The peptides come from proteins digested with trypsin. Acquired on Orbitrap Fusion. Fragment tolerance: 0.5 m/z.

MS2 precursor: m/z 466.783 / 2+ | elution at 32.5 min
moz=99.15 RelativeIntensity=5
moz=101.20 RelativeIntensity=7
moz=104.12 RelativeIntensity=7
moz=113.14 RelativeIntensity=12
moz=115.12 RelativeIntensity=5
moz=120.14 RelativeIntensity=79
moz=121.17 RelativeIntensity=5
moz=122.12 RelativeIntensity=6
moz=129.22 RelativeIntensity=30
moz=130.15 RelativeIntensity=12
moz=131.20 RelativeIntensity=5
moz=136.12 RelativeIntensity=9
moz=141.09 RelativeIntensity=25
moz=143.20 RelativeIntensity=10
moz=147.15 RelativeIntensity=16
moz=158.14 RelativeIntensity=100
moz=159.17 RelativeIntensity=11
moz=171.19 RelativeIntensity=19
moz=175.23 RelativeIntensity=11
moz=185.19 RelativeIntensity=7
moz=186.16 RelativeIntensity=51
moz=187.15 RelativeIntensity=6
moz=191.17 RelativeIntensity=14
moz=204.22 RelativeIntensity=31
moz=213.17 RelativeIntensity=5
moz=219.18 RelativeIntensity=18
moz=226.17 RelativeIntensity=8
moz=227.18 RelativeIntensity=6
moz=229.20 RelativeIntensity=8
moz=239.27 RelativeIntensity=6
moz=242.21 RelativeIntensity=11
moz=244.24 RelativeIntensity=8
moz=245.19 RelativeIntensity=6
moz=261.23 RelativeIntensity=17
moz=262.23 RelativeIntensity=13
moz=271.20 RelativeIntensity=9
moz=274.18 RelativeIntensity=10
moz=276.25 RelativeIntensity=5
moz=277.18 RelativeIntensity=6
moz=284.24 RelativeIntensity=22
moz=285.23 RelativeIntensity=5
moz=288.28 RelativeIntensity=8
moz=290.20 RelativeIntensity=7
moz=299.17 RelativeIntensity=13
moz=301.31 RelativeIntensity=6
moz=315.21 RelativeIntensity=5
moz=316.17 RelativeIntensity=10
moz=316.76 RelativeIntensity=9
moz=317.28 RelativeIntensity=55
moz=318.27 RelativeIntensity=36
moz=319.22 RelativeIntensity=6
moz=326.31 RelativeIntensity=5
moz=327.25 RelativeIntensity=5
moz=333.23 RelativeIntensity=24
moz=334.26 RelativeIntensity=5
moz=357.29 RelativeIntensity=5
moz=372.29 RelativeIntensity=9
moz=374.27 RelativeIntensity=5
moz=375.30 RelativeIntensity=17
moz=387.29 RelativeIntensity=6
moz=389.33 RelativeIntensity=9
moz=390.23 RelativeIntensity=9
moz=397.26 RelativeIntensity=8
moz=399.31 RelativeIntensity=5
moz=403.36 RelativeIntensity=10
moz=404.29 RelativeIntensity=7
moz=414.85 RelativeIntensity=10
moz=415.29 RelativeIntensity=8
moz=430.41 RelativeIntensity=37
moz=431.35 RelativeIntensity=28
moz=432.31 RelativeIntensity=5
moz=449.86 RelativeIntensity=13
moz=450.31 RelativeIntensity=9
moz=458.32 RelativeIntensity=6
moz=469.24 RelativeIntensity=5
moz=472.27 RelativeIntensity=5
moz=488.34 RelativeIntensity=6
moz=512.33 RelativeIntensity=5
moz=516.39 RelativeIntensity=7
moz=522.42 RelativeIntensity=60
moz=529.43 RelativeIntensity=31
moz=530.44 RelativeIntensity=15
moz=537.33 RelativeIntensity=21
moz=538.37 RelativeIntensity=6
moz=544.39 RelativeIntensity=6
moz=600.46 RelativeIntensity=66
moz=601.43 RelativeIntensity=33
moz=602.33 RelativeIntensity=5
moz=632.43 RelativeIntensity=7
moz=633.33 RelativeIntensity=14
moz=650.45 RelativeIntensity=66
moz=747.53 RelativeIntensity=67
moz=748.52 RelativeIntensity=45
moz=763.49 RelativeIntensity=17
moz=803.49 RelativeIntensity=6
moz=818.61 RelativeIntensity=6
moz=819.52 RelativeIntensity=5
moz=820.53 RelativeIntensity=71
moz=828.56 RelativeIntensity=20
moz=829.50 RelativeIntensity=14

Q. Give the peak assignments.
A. [(147.15, "y1"), (204.22, "y2"), (317.28, "y3"), (430.41, "y4"), (529.43, "y5"), (600.46, "y6"), (747.53, "y7"), (374.27, "y7++"), (818.61, "y8"), (186.16, "b2"), (333.23, "b3"), (404.29, "b4"), (129.22, "y1-H2O"), (299.17, "y3-H2O"), (315.21, "b3-H2O"), (316.17, "b3-NH3"), (387.29, "b4-NH3"), (158.14, "a2"), (120.14, "immonium F"), (601.43, "y6 isotope")]

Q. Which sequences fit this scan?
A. NAFAVILGK - 0.99